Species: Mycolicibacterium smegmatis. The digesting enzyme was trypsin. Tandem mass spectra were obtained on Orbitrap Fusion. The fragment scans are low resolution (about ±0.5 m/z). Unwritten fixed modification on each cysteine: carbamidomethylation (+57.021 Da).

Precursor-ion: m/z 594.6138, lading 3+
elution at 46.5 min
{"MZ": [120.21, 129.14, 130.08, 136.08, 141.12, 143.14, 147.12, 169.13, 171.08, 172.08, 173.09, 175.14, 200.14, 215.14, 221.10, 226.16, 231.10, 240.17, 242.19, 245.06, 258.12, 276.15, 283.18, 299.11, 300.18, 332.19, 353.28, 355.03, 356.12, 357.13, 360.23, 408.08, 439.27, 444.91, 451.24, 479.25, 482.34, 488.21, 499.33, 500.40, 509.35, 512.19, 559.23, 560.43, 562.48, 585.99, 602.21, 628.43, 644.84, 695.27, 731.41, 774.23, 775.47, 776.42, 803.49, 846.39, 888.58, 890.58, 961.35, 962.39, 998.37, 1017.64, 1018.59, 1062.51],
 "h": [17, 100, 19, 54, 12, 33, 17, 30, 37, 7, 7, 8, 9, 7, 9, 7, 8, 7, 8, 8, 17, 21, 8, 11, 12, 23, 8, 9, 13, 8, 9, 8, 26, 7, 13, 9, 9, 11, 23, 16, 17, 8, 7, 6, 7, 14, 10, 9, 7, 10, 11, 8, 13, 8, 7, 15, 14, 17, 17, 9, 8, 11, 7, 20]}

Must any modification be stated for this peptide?
No, none.

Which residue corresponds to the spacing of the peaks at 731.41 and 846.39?
Observed 114.98, residue mass 115.03, matched to aspartate (D).

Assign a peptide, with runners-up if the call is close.
IKPAYFTDDEYYEK
Conf.: very strong, 99%

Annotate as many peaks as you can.
y1 147.12 | y2 276.15 | y3 439.27 | y4 602.21 | y5 731.41 | y6 846.39 | y7 961.35 | y8 1062.51 | b2 242.19 | y1-H2O 129.14 | y2-H2O 258.12 | b7-H2O 803.49 | imm. F 120.21 | imm. Y 136.08 | y7 M+1 962.39